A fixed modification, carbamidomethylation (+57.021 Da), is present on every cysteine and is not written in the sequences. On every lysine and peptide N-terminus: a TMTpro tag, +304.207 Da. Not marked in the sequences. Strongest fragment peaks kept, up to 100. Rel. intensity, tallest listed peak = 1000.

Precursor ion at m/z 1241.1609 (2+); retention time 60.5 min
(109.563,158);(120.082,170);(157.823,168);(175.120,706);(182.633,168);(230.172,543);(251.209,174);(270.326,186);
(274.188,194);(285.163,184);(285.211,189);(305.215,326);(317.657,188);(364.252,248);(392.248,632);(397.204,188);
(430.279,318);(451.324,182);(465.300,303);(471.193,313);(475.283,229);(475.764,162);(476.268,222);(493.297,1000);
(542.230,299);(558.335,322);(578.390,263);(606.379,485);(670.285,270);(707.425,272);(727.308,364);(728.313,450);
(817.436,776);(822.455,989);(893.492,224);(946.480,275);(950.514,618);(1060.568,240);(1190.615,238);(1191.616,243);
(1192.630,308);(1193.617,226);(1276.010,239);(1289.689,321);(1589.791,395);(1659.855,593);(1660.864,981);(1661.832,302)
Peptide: STITDAGLEVMLEQMQGVVR (0.99)
PTMs: only the fixed ones
Precursor mass error: +5.4 ppm
Intensity explained: 64%
Bonds covered: 15 of 19
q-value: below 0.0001
Protein match: F-box/LRR-repeat protein 16 (Fbxl16, A2RT62)
Position in protein: 203-222
Protein's organism: Mus musculus
Order not fixed by the main ion series: L8-E9, M11-L12, Q14-M15, G17-V18
Annotated peaks:
175.120 → y1
274.188 → y2
430.279 → y4
558.335 → y5
817.436 → y7
946.480 → y8
1190.615 → y10
1289.689 → y11
1659.855 → y15
392.248 → b1
493.297 → b2
606.379 → b3
707.425 → b4
822.455 → b5
893.492 → b6
950.514 → b7
1192.630 → b9
475.283 → b2-H2O
364.252 → a1
465.300 → a2
578.390 → a3
305.215 → whole tag
1191.616 → y10 iso1
1660.864 → y15 iso1

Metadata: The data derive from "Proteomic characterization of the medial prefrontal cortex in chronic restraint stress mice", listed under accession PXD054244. The sample analysed here came from Mus musculus. Conditions of this sample: material: medial prefrontal cortex. Digestion of the proteins employed trypsin. The instrument used was Orbitrap Fusion Lumos.